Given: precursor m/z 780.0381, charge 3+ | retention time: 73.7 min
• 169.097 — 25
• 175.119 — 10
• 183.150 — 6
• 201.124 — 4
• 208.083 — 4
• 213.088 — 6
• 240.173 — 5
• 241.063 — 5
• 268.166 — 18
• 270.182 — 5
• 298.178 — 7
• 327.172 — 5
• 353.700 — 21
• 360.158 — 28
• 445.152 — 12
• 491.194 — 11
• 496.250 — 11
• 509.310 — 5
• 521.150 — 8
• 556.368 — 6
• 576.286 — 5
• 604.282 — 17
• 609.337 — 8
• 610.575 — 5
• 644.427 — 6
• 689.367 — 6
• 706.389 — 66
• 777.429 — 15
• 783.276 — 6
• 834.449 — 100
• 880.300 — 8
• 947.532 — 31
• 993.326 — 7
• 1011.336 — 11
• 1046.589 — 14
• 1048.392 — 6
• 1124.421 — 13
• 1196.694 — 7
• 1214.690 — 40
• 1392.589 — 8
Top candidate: GGDC[Carbamidomethyl]MPFDMIPAVLGAPISAYR 99%
PTMs: carbamidomethylation on C4
Formula: C103H160N26O30S3
Calculated monoisotopic mass: 2337.0956 Da
Intensity explained: 82%
Bonds covered: 11 of 21
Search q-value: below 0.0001
Fragment ions:
• 169.097 — 25 = int(PA)
• 175.119 — 10 = y1
• 183.150 — 6 = ?
• 201.124 — 4 = int(IS)
• 208.083 — 4 = ?
• 213.088 — 6 = ?
• 240.173 — 5 = ?
• 241.063 — 5 = ?
• 268.166 — 18 = int(PAV)
• 270.182 — 5 = int(VLG)
• 298.178 — 7 = int(PIS)
• 327.172 — 5 = ?
• 353.700 — 21 = y6++
• 360.158 — 28 = int(PFD)
• 445.152 — 12 = ?
• 491.194 — 11 = int(MPFD)
• 496.250 — 11 = y4
• 509.310 — 5 = int(PAVLGA)
• 521.150 — 8 = b5
• 556.368 — 6 = ?
• 576.286 — 5 = ?
• 604.282 — 17 = int(PFDMI)
• 609.337 — 8 = y5
• 610.575 — 5 = ?
• 644.427 — 6 = ?
• 689.367 — 6 = y6-NH3
• 706.389 — 66 = y6
• 777.429 — 15 = y7
• 783.276 — 6 = ?
• 834.449 — 100 = y8
• 880.300 — 8 = b8
• 947.532 — 31 = y9
• 993.326 — 7 = b9-H2O
• 1011.336 — 11 = b9
• 1046.589 — 14 = ?
• 1048.392 — 6 = ?
• 1124.421 — 13 = b10
• 1196.694 — 7 = ?
• 1214.690 — 40 = y12
• 1392.589 — 8 = ?

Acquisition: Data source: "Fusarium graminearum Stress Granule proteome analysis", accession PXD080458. Biological source: Fusarium graminearum. The sample: extract: stress granule-enriched fraction. The proteins had been digested by trypsin. The measurements were made on Q Exactive.